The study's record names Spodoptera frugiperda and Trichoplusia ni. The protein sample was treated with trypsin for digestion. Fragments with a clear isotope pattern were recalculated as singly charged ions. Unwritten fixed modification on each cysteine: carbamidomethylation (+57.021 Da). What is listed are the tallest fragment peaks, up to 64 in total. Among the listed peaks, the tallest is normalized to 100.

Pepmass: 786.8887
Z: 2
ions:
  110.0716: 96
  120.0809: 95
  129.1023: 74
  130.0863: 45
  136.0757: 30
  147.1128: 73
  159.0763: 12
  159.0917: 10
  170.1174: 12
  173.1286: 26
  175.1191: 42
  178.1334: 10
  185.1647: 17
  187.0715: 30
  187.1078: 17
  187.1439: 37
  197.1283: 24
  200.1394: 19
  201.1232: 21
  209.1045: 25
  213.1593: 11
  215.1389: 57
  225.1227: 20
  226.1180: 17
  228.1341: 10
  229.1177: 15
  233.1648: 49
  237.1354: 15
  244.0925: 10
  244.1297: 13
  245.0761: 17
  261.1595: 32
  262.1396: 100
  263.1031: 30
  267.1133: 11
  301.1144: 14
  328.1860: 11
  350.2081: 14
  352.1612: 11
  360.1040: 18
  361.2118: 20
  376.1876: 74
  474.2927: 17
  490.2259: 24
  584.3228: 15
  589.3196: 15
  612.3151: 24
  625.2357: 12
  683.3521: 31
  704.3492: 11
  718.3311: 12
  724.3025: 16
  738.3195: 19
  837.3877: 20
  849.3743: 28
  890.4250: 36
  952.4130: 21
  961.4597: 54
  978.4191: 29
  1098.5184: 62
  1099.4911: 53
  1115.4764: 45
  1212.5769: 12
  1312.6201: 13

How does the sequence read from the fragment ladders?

Precursor m/z 786.8887 at 2+ works out to 1571.763 Da neutral mass.

From a start of water plus a proton (19.018), the y ions read from the C-terminal end:
y1 147.1128: +128.0950 = K
y2 262.1396: +115.0268 = D
y3 361.2118: +99.0722 = V
y4 474.2927: +113.0809 = L/I
y5 589.3196: +115.0269 = D
y6 704.3492: +115.0296 = D
y7 890.4250: +186.0758 = W
y8 961.4597: +71.0347 = A
y9 1098.5184: +137.0587 = H
y11 1312.6201: +214.1017 = a gap that may be D + V (this step gives no order)
What is left from the last y ion to MH+: 260.15 = a gap that may be F + L/I (this step gives no order)

b series | from N-terminus | start H+ (1.007):
b2 261.1595: +260.1522 = a gap that may be F + L/I (this step gives no order)
b3 376.1876: +115.0281 = D
b5 612.3151: +236.1275 = a gap that may be H + V (this step gives no order)
b6 683.3521: +71.0370 = A
b(n) 1099.4911: +416.1390 = an unassigned stretch
b(n) 1212.5769: +113.0858 = L/I
MH+ minus water minus the last b ion: 342.18 = a gap that may be R + W (this step gives no order)

The complement of y 1098.5184 lies 99.07 from b 376.1876: V

That gives [260.1522]DVHAWDDLVDK; these steps do not settle the rest. Leu and Ile weigh the same, so both are written L.

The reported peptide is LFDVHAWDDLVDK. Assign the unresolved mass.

LF weighs 260.152, for the gap of 260.1522.
Its calculated mass is 1571.762 Da, and the precursor gives 1571.763.

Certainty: confident
Labelled peaks:
y1	147.1128
y2	262.1396
y3	361.2118
y4	474.2927
y5	589.3196
y6	704.3492
y7	890.4250
y8	961.4597
y9	1098.5184
y11	1312.6201
b2	261.1595
b3	376.1876
b5	612.3151
b6	683.3521
b9	1099.4911
b10	1212.5769
y1-H2O	129.1023
y1-NH3	130.0863
y2-H2O	244.1297
a2	233.1648
a5	584.3228
internal LV-CO	185.1647
internal DL-CO	201.1232
internal HA	209.1045
internal LV	213.1593
internal DL	229.1177
internal VH	237.1354
internal FD	263.1031
internal DLV	328.1860
internal DVH	352.1612
imm. H	110.0716
imm. F	120.0809
imm. W	159.0917